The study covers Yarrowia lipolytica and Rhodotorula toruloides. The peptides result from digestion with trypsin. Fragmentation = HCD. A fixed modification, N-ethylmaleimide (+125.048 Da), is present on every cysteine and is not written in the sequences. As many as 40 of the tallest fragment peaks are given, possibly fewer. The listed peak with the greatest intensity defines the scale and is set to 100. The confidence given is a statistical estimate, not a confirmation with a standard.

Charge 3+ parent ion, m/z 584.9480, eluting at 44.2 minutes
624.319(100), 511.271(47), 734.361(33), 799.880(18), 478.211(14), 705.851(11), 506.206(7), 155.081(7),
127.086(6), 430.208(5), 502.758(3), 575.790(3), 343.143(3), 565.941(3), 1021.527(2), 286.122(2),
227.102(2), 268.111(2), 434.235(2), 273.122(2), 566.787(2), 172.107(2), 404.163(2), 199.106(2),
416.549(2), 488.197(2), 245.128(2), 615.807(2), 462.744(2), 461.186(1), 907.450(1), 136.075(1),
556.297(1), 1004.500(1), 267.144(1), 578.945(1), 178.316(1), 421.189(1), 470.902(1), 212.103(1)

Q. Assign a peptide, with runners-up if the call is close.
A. GPMGYPQ[Deamidated]PGPGGMPRPR (99%)

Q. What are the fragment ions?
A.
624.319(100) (y12(2+)), 511.271(47) (y10(2+)), 734.361(33) (y14(2+)), 799.880(18) (y15(2+)), 478.211(14) (a5), 705.851(11) (y13(2+)), 506.206(7) (b5), 155.081(7) (b2),
127.086(6) (a2), 430.208(5) (unknown), 502.758(3) (y10-NH3(2+)), 575.790(3) (y11(2+)), 343.143(3) (b4), 565.941(3) (y16(3+)), 1021.527(2) (y10), 286.122(2) (b3),
227.102(2) (int(PQ[Deamidated])), 268.111(2) (b3-H2O), 434.235(2) (y8(2+)), 273.122(2) (unknown), 566.787(2) (unknown), 172.107(2) (unknown), 404.163(2) (unknown), 199.106(2) (int(PQ[Deamidated]-CO)),
416.549(2) (unknown), 488.197(2) (b5-H2O), 245.128(2) (unknown), 615.807(2) (y12-NH3(2+)), 462.744(2) (y9(2+)), 461.186(1) (unknown), 907.450(1) (y9-NH3), 136.075(1) (imm. Y),
556.297(1) (unknown), 1004.500(1) (y10-NH3), 267.144(1) (unknown), 578.945(1) (precursor-H2O(3+)), 178.316(1) (unknown), 421.189(1) (unknown), 470.902(1) (unknown), 212.103(1) (int(GPG))